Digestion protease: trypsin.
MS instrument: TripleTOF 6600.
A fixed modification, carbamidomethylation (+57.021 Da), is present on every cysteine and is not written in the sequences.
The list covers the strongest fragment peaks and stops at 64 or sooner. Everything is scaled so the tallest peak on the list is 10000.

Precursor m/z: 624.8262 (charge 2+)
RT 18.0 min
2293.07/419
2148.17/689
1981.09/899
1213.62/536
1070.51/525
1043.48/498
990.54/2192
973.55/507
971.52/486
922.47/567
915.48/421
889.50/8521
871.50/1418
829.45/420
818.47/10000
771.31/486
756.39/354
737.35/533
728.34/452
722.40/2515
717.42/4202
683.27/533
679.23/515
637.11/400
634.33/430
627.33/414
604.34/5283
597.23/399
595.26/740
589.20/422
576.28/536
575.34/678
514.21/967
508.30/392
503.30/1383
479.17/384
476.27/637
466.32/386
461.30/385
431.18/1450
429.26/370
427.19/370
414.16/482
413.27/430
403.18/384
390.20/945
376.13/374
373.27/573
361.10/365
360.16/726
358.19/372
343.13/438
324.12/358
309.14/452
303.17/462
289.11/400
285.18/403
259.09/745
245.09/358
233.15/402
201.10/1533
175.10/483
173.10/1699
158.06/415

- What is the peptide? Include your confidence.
  SGNTATLTISGAR, very strong

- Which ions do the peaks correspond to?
  303.17 = y3, 343.13 = b4-NH3, 360.16 = b4, 390.20 = y4, 414.16 = b5-NH3, 431.18 = b5, 503.30 = y5, 604.34 = y6, 717.42 = y7, 728.34 = b8-H2O, 818.47 = y8, 871.50 = y9-H2O, 889.50 = y9, 973.55 = y10-NH3, 990.54 = y10